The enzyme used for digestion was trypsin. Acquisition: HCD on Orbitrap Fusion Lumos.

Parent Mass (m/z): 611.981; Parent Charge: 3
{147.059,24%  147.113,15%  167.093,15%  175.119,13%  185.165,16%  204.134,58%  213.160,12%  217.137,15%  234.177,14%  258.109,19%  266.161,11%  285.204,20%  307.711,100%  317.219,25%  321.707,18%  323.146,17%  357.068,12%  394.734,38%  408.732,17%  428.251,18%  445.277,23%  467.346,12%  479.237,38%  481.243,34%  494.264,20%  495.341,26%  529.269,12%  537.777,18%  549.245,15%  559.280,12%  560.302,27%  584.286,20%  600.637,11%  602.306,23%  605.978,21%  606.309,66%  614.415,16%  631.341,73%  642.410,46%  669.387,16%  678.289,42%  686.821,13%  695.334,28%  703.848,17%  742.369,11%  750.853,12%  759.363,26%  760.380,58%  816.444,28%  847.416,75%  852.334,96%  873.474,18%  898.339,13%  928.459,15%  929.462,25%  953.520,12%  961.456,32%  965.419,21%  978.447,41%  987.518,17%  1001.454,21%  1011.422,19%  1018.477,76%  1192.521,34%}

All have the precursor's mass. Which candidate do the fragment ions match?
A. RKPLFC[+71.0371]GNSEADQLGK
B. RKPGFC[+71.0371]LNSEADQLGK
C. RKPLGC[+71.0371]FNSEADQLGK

A, namely RKPLFC[+71.0371]GNSEADQLGK. Totals of matched b and y ions: 23 for A, 17 for B and 18 for C.

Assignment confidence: 90%
Fragment assignments: y10 (1018.477), y8 (847.416), y6 (631.341), prec-NH3 3+ (606.309), y2 (204.134), y7 (760.380), b5 (642.410), y11 (1192.521), y9 (961.456), b12 2+ (695.334), y5 (560.302), b4 (495.341), b13 2+ (759.363), y3 (317.219), y4 (445.277), b10 2+ (602.306), y10-NH3 (1001.454), prec-H2O 3+ (605.978), b2 (285.204), b8 2+ (494.264), y4-NH3 (428.251), b9 2+ (537.777), b7 (873.474), b5 2+ (321.707), b6 2+ (408.732), b8 (987.518), a5 (614.415), y1 (147.113), b12-NH3 2+ (686.821), b13-NH3 2+ (750.853), a4 (467.346), b9-NH3 2+ (529.269), y7-H2O (742.369)